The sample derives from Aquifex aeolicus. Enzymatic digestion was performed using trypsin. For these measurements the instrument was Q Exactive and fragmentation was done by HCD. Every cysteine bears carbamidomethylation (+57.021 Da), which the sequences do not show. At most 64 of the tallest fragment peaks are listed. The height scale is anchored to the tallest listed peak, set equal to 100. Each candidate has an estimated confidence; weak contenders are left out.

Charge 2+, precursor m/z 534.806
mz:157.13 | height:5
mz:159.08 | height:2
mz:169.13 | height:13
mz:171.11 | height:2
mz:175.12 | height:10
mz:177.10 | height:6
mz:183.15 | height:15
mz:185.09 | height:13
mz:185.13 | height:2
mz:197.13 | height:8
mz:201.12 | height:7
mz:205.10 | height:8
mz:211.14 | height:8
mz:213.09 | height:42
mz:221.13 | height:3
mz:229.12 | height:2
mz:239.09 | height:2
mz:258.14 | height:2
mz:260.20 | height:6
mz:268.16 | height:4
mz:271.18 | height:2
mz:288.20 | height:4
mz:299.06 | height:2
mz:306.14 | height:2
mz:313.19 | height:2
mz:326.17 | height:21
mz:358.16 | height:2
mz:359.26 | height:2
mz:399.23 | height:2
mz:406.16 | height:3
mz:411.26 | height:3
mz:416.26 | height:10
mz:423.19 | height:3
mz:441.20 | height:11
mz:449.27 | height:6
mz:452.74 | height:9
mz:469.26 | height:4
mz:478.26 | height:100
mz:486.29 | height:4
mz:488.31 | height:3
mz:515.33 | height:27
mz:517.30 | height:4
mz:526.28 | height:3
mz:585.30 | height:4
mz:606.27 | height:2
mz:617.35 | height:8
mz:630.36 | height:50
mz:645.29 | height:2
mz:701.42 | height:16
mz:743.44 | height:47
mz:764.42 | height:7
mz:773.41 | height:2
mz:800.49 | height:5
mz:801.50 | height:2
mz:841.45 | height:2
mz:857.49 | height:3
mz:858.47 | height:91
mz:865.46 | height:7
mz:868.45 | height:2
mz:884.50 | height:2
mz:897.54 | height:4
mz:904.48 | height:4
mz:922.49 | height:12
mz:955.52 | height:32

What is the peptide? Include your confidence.
LPDIDVQLR (prob. 0.99)

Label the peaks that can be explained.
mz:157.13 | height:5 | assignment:unknown
mz:159.08 | height:2 | assignment:unknown
mz:169.13 | height:13 | assignment:unknown
mz:171.11 | height:2 | assignment:unknown
mz:175.12 | height:10 | assignment:y1
mz:177.10 | height:6 | assignment:unknown
mz:183.15 | height:15 | assignment:a2
mz:185.09 | height:13 | assignment:internal PD-CO
mz:185.13 | height:2 | assignment:unknown
mz:197.13 | height:8 | assignment:unknown
mz:201.12 | height:7 | assignment:internal DI-CO
mz:205.10 | height:8 | assignment:unknown
mz:211.14 | height:8 | assignment:b2
mz:213.09 | height:42 | assignment:internal PD
mz:221.13 | height:3 | assignment:unknown
mz:229.12 | height:2 | assignment:internal DI
mz:239.09 | height:2 | assignment:unknown
mz:258.14 | height:2 | assignment:unknown
mz:260.20 | height:6 | assignment:unknown
mz:268.16 | height:4 | assignment:unknown
mz:271.18 | height:2 | assignment:y2-NH3
mz:288.20 | height:4 | assignment:y2
mz:299.06 | height:2 | assignment:unknown
mz:306.14 | height:2 | assignment:unknown
mz:313.19 | height:2 | assignment:unknown
mz:326.17 | height:21 | assignment:b3
mz:358.16 | height:2 | assignment:unknown
mz:359.26 | height:2 | assignment:unknown
mz:399.23 | height:2 | assignment:y3-NH3
mz:406.16 | height:3 | assignment:unknown
mz:411.26 | height:3 | assignment:unknown
mz:416.26 | height:10 | assignment:y3
mz:423.19 | height:3 | assignment:unknown
mz:441.20 | height:11 | assignment:internal PDID
mz:449.27 | height:6 | assignment:unknown
mz:452.74 | height:9 | assignment:unknown
mz:469.26 | height:4 | assignment:y8-H2O(2+)
mz:478.26 | height:100 | assignment:y8(2+)
mz:486.29 | height:4 | assignment:unknown
mz:488.31 | height:3 | assignment:unknown
mz:515.33 | height:27 | assignment:y4
mz:517.30 | height:4 | assignment:unknown
mz:526.28 | height:3 | assignment:unknown
mz:585.30 | height:4 | assignment:unknown
mz:606.27 | height:2 | assignment:unknown
mz:617.35 | height:8 | assignment:unknown
mz:630.36 | height:50 | assignment:y5
mz:645.29 | height:2 | assignment:unknown
mz:701.42 | height:16 | assignment:unknown
mz:743.44 | height:47 | assignment:y6
mz:764.42 | height:7 | assignment:unknown
mz:773.41 | height:2 | assignment:unknown
mz:800.49 | height:5 | assignment:unknown
mz:801.50 | height:2 | assignment:unknown
mz:841.45 | height:2 | assignment:y7-NH3
mz:857.49 | height:3 | assignment:unknown
mz:858.47 | height:91 | assignment:y7
mz:865.46 | height:7 | assignment:unknown
mz:868.45 | height:2 | assignment:unknown
mz:884.50 | height:2 | assignment:unknown
mz:897.54 | height:4 | assignment:unknown
mz:904.48 | height:4 | assignment:unknown
mz:922.49 | height:12 | assignment:unknown
mz:955.52 | height:32 | assignment:y8

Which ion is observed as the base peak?
m/z: 478.26 | Ion: y8(2+) | Description: the last 8 residues (PDIDVQLR), charge 2+

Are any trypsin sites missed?
No.

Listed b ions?
b2 and b3.